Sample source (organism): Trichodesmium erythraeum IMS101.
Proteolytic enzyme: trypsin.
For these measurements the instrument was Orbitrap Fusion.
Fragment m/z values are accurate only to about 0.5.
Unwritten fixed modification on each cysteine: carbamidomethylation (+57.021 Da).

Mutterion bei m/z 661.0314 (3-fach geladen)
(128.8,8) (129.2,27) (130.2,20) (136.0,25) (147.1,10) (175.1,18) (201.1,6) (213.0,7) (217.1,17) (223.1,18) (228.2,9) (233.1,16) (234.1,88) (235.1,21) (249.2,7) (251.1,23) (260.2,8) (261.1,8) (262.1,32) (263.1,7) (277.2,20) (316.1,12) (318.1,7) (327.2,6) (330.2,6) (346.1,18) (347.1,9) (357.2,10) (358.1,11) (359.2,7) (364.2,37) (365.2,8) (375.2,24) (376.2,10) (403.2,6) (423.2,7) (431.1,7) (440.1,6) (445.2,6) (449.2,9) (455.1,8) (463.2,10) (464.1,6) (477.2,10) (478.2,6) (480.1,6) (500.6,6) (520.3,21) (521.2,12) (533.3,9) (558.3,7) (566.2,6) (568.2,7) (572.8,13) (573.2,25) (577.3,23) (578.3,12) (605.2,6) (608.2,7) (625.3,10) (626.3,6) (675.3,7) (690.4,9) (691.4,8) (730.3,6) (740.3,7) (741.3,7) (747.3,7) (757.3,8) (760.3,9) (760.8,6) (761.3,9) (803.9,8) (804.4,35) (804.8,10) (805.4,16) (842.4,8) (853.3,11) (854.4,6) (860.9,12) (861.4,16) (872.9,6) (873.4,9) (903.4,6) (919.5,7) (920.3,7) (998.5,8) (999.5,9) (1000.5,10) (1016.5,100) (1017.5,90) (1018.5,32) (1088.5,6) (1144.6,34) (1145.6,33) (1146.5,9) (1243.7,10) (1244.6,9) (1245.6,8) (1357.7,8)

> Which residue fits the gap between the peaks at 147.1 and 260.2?
The residue mass of leucine or isoleucine (L/I) is 113.1, which matches the gap of 113.1.

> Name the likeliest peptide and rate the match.
NFLSYLVKPDNLGPYIK - 99%

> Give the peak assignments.
136.0 (Y immonium); 147.1 (y1); 234.1 (a2); 260.2 (y2); 262.1 (b2); 357.2 (b3-18); 358.1 (b3-17); 375.2 (b3); 423.2 (y3); 445.2 (b4-17); 520.3 (y4); 572.8 (y10(2+)); 577.3 (y5); 608.2 (b5-17); 625.3 (b5); 690.4 (y6); 760.3 (y13(2+)); 803.9 (y14(2+)); 804.4 (y7); 860.9 (y15(2+)); 861.4 (b15(2+)); 919.5 (y8); 998.5 (y9-18); 999.5 (y9-17); 1016.5 (y9); 1144.6 (y10); 1243.7 (y11); 1244.6 (y11 isotope)